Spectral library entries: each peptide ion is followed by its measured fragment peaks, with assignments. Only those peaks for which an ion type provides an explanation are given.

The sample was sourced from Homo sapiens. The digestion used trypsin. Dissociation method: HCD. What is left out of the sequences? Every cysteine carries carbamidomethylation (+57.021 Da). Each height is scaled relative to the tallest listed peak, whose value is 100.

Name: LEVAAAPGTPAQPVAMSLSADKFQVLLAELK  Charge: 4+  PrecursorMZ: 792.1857
120.081 16 F immonium
129.103 17 y1-H2O
147.113 12 y1
155.081 11 internal-PG
169.097 14 internal-AP
169.133 16 internal-PV-CO
171.113 9 internal-VA
197.129 17 internal-PV
214.119 10 internal-AAA
215.139 30 a2
228.134 14 internal-QV
242.150 13 internal-VAA
243.134 55 b2
256.129 18 internal-PGT
260.197 15 y2
268.165 18 internal-PVA
297.156 50 internal-PAQ
314.171 9 internal-LAE
342.202 19 b3
353.183 9 internal-PGTP
413.241 13 b4
424.218 17 internal-PGTPA
460.277 13 y4
484.277 23 b5
552.278 33 internal-PGTPAQ
555.316 35 b6
573.359 11 y5
686.449 10 y6
731.419 13 y13^2+
786.103 11 y22^3+
787.959 9 y14^2+
810.437 12 b9
831.477 16 y15^2+
871.143 12 y25^3+
871.478 24 y25^3+ M+1
897.003 10 y16^2+
897.507 13 y16^2+ M+1
932.516 26 y17^2+
982.056 9 y18^2+
1030.580 100 y19^2+
1060.638 11 y9
1086.095 11 y20-NH3^2+
1178.658 29 y22^2+
1461.833 11 y13
Match confidence: 0.99

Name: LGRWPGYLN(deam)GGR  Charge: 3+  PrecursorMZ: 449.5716
136.076 38 Y immonium
158.093 3 y1-NH3
159.092 6 W immonium
175.119 8 y1
259.141 9 y5^2+
289.162 54 y3
327.214 8 b3
334.188 7 b6^2+
387.162 5 y4-NH3
404.189 100 y4
415.719 17 b7^2+
417.709 3 y8^2+
513.294 8 b4
517.274 50 y5
588.799 3 y10^2+
617.311 31 y11^2+
639.371 3 a6
667.369 34 b6
680.337 14 y6
737.359 9 y7
802.437 17 a7
830.432 51 b7
Match confidence: 0.99